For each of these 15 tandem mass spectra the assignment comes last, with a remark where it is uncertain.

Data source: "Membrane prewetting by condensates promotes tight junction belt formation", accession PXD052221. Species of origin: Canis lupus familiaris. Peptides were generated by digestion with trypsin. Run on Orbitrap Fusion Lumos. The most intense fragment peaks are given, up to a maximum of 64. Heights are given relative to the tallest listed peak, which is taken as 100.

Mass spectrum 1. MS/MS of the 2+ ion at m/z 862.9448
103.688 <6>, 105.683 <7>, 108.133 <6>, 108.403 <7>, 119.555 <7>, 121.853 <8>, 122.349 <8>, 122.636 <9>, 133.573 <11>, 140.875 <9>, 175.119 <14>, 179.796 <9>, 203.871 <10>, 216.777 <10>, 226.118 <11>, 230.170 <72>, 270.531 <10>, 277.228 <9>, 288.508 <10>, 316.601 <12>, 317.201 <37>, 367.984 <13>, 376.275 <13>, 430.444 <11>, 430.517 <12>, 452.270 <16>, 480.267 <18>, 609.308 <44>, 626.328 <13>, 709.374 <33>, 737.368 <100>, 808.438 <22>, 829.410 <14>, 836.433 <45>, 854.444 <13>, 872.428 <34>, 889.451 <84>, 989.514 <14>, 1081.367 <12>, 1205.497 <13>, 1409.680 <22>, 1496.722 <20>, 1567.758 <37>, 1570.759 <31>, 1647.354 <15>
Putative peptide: none found

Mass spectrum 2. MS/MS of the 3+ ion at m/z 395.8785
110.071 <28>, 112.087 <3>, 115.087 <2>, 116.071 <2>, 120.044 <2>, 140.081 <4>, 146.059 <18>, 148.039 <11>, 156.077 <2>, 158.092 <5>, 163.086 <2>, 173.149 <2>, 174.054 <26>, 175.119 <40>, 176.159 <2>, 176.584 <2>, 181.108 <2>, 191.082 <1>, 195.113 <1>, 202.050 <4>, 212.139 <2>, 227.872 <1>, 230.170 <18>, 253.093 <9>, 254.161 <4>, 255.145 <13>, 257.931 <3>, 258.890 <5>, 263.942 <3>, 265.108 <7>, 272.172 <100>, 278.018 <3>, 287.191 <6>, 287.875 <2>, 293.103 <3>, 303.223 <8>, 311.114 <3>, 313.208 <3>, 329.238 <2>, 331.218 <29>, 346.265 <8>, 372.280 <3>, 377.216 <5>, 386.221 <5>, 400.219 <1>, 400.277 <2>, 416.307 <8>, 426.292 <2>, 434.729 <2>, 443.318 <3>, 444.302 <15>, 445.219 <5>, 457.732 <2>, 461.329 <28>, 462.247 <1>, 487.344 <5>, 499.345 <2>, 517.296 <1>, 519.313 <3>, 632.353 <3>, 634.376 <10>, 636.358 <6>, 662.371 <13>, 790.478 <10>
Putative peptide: unidentified

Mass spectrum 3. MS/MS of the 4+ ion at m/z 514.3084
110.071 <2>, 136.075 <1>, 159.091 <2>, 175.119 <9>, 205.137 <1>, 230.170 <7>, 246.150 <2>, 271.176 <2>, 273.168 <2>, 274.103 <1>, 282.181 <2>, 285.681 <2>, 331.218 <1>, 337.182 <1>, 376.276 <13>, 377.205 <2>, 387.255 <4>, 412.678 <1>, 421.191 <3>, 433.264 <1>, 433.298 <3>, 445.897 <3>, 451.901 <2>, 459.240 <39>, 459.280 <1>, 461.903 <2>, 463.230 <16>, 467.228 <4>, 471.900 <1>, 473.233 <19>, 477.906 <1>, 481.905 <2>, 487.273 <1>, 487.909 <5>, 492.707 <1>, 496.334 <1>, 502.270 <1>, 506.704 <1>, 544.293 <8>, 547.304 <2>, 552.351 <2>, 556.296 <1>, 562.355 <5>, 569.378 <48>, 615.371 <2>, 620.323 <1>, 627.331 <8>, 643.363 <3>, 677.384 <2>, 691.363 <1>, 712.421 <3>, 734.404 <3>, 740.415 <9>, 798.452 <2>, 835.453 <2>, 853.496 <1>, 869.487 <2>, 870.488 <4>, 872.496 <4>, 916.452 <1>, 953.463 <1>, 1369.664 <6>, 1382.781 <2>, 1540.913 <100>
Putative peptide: no confident match

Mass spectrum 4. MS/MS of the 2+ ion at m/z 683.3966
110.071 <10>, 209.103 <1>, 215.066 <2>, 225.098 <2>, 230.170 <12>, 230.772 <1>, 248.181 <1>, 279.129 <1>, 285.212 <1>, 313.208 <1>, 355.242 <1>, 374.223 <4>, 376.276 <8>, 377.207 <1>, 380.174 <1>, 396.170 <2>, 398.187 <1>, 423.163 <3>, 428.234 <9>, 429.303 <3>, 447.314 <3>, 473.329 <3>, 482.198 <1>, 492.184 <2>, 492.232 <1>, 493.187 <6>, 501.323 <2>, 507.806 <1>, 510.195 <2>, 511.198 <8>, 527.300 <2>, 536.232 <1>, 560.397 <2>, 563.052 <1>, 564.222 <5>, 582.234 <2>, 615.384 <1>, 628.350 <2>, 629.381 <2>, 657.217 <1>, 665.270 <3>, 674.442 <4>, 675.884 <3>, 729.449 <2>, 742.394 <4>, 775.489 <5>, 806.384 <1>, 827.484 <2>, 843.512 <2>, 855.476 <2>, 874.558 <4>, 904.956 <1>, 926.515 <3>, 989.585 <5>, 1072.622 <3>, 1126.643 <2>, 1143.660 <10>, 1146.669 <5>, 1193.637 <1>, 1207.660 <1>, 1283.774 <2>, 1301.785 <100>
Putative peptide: (tmt)-M(ox)DVTNLAK(tmt) - 0.90
Fragment assignments: 376.276 -> y1 | 447.314 -> y2 | 560.397 -> y3 | 674.442 -> y4 | 775.489 -> y5 | 874.558 -> y6 | 989.585 -> y7 | 377.207 -> b1 | 492.232 -> b2 | 429.303 -> y2-H2O | 428.234 -> b2-CH4SO | 527.300 -> b3-CH4SO | 628.350 -> b4-CH4SO | 742.394 -> b5-CH4SO | 855.476 -> b6-CH4SO | 926.515 -> b7-CH4SO | 230.170 -> intact tag

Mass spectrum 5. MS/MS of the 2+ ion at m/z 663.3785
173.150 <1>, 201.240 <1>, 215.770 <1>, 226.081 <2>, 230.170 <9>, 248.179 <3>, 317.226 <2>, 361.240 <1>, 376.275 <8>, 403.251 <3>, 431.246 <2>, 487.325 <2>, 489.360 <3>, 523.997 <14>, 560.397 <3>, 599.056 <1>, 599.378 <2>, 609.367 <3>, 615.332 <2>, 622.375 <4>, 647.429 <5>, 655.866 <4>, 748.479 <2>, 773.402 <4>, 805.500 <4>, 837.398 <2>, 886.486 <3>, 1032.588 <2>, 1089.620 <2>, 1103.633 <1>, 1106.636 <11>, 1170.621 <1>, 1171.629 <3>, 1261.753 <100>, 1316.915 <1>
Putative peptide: (tmt)-GGSM(ox)TSAIK(tmt) - 0.90
Fragment assignments: 376.275 -> y1 | 489.360 -> y2 | 560.397 -> y3 | 647.429 -> y4 | 748.479 -> y5 | 431.246 -> b3 | 837.398 -> b7 | 615.332 -> b5-CH4SO | 773.402 -> b7-CH4SO | 886.486 -> b8-CH4SO | 403.251 -> a3 | 230.170 -> intact tag

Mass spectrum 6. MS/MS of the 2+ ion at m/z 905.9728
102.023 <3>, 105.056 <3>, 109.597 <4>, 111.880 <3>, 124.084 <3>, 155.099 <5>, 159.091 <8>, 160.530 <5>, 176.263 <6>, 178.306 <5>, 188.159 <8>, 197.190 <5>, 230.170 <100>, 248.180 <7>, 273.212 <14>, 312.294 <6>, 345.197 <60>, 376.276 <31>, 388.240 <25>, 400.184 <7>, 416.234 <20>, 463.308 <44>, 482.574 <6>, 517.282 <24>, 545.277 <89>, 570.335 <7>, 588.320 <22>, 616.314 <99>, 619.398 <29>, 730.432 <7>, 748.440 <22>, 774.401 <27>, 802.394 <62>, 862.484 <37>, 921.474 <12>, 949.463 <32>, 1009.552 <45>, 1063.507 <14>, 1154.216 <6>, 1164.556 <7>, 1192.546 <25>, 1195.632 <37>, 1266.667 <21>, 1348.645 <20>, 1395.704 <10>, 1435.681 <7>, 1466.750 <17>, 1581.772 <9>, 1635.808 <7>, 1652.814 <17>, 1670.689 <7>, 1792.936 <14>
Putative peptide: (tmt)-DAEGAETAK(tmt)AM(ox)SR - 0.40; else (tmt)-DAEAGETAK(tmt)AM(ox)SR - 0.15
Fragment assignments (top candidate): 1266.667 -> y10 | 1395.704 -> y11 | 1466.750 -> y12 | 345.197 -> b1 | 416.234 -> b2 | 545.277 -> b3 | 388.240 -> a2 | 517.282 -> a3 | 230.170 -> intact tag

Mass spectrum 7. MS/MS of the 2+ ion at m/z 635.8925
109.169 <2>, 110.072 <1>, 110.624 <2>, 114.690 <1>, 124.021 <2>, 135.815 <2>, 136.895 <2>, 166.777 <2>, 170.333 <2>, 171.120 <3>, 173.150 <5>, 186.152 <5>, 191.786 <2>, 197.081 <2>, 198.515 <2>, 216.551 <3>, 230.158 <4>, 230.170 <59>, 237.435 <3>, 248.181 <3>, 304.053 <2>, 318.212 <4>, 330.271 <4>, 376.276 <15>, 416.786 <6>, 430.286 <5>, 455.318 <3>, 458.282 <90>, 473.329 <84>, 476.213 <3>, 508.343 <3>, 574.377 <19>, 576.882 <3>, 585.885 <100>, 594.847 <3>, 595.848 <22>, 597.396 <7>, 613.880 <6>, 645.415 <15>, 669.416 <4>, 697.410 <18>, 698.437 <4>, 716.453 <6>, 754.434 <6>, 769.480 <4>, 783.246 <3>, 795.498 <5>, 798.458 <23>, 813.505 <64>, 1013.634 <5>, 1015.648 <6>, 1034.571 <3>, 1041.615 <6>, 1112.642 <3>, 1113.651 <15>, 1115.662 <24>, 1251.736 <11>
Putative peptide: (tmt)-DLPATAPK(tmt) - 0.20; else (tmt)-DLAPATPK(tmt) - 0.10
Fragment assignments (top candidate): 376.276 -> y1 | 473.329 -> y2 | 645.415 -> y4 | 716.453 -> y5 | 813.505 -> y6 | 458.282 -> b2 | 798.458 -> b6 | 455.318 -> y2-H2O | 698.437 -> y5-H2O | 795.498 -> y6-H2O | 430.286 -> a2 | 230.170 -> intact tag

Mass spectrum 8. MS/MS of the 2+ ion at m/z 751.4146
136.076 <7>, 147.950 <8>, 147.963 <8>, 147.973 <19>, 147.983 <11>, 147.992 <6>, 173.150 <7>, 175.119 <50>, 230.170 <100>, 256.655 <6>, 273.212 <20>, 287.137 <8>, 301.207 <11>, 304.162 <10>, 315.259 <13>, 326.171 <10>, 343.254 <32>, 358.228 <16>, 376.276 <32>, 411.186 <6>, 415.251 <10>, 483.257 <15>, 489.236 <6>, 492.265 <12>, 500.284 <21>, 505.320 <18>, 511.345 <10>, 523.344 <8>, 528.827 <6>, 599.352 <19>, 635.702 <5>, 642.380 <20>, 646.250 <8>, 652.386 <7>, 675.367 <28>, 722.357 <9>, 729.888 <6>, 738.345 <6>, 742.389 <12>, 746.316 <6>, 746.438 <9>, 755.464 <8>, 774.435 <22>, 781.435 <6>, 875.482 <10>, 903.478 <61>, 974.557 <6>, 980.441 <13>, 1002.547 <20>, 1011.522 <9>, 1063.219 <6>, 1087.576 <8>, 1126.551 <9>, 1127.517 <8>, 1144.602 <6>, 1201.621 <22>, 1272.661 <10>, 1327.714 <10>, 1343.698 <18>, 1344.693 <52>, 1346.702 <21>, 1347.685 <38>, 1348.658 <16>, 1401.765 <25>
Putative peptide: (tmt)-AGGPYVEVPLDR - 0.98
Fragment assignments: 175.119 -> y1 | 500.284 -> y4 | 599.352 -> y5 | 1087.576 -> y9 | 1144.602 -> y10 | 1201.621 -> y11 | 301.207 -> b1 | 358.228 -> b2 | 415.251 -> b3 | 675.367 -> b5 | 774.435 -> b6 | 903.478 -> b7 | 1002.547 -> b8 | 1327.714 -> b11 | 483.257 -> y4-NH3 | 273.212 -> a1 | 746.438 -> a6 | 875.482 -> a7 | 974.557 -> a8 | 326.171 -> int. EVP | 489.236 -> int. PYVE | 136.076 -> imm Y | 230.170 -> intact tag

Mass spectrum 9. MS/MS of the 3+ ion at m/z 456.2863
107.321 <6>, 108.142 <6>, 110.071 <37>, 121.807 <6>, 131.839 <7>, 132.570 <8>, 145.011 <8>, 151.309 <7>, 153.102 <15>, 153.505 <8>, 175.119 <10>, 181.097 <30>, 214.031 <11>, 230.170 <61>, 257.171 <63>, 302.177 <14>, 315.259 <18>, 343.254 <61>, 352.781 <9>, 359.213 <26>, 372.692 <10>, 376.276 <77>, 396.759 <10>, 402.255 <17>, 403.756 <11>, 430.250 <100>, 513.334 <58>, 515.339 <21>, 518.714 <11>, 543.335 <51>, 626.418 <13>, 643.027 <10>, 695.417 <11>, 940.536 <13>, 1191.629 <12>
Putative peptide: unidentified

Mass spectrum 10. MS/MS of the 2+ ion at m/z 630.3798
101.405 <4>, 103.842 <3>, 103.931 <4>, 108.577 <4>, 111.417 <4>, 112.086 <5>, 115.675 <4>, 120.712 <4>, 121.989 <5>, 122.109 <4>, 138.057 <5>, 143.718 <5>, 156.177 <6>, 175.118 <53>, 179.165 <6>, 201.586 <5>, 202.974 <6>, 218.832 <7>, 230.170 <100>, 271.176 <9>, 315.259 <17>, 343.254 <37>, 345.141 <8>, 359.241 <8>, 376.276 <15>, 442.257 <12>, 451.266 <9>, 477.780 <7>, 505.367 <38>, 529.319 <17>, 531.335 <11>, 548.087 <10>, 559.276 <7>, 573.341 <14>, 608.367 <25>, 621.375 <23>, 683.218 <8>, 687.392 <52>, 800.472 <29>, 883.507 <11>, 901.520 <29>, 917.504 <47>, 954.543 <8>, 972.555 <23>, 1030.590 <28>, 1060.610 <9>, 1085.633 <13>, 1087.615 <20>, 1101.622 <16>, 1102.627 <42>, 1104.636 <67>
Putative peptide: (tmt)-LTENLTALR - 0.90
Fragment assignments: 175.118 -> y1 | 359.241 -> y3 | 917.504 -> y8 | 343.254 -> b1 | 573.341 -> b3 | 687.392 -> b4 | 800.472 -> b5 | 901.520 -> b6 | 972.555 -> b7 | 1085.633 -> b8 | 271.176 -> y2-NH3 | 883.507 -> b6-H2O | 954.543 -> b7-H2O | 315.259 -> a1 | 621.375 -> precursor-H2O^2+ | 345.141 -> int. TEN | 112.086 -> imm R-NH3 | 230.170 -> intact tag

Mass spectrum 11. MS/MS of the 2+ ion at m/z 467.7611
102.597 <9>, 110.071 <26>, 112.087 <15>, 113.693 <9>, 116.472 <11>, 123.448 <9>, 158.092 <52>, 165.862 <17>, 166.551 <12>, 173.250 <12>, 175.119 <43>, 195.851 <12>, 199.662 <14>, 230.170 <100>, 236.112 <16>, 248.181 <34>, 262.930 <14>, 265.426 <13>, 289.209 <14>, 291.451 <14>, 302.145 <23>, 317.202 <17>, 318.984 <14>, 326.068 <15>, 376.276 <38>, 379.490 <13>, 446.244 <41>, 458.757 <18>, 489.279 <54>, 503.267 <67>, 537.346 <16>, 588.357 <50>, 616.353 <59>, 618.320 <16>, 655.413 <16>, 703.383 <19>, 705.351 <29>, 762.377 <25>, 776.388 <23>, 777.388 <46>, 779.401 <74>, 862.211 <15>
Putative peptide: (tmt)-SEGLSGR - 0.85
Fragment assignments: 175.119 -> y1 | 489.279 -> y5 | 618.320 -> y6 | 317.202 -> b1 | 446.244 -> b2 | 503.267 -> b3 | 616.353 -> b4 | 703.383 -> b5 | 158.092 -> y1-NH3 | 302.145 -> y3-NH3 | 289.209 -> a1 | 588.357 -> a4 | 458.757 -> precursor-H2O^2+ | 112.087 -> imm R-NH3 | 230.170 -> intact tag

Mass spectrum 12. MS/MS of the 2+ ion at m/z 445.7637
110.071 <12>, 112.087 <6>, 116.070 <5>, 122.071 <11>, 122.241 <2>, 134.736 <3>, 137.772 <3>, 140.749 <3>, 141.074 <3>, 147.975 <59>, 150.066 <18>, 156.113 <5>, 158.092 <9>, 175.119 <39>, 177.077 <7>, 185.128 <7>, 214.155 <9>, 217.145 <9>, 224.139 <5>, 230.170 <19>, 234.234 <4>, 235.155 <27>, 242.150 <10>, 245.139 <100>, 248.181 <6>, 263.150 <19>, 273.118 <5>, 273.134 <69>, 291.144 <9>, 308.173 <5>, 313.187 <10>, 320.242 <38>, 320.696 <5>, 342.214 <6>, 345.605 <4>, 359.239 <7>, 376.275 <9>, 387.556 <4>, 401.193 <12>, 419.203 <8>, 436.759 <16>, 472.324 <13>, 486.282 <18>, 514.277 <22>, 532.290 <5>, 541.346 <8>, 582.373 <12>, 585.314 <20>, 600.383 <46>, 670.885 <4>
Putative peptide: not identified

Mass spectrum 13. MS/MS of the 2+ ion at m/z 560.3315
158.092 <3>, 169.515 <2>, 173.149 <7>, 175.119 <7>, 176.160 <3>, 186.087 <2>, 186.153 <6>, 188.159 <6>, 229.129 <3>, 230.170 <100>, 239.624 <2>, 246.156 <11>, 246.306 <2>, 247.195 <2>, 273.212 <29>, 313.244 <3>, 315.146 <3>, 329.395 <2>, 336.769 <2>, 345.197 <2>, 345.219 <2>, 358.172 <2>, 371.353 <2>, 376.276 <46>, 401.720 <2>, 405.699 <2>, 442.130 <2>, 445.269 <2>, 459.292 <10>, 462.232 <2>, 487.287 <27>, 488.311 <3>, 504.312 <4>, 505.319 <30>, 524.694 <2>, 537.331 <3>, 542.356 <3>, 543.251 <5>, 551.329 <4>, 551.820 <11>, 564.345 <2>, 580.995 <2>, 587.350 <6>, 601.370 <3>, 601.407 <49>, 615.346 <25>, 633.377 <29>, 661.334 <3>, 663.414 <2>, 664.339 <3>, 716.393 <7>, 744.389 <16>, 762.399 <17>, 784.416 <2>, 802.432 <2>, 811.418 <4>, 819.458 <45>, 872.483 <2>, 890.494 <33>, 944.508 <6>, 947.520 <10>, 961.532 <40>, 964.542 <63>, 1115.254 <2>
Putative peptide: no peptide assigned

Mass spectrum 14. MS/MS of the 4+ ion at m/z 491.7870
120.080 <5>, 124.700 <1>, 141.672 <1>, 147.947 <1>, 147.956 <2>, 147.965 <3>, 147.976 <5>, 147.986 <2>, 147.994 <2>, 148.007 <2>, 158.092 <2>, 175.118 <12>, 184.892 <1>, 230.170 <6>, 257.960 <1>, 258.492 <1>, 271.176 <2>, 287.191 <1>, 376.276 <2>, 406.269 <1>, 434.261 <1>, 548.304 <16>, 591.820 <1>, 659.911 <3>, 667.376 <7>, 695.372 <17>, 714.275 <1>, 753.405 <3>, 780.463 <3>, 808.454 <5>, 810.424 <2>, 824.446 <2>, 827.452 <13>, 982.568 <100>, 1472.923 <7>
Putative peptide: no peptide assigned

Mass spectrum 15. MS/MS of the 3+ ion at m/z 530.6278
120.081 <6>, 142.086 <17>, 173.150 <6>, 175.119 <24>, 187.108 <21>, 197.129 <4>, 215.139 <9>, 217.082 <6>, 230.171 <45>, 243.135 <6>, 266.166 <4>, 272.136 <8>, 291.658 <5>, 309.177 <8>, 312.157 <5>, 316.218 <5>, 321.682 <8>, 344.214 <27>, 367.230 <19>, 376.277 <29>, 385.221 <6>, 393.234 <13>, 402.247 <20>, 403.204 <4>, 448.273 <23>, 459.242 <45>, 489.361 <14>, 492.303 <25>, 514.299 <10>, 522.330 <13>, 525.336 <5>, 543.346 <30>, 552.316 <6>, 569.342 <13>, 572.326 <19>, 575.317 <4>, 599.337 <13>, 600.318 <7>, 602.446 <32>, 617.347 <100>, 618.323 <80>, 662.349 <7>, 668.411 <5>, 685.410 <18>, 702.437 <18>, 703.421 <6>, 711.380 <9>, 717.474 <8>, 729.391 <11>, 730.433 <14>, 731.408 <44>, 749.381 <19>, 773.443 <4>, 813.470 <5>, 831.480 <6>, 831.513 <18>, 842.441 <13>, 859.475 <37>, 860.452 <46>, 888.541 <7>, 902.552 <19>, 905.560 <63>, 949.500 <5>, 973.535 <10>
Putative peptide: none found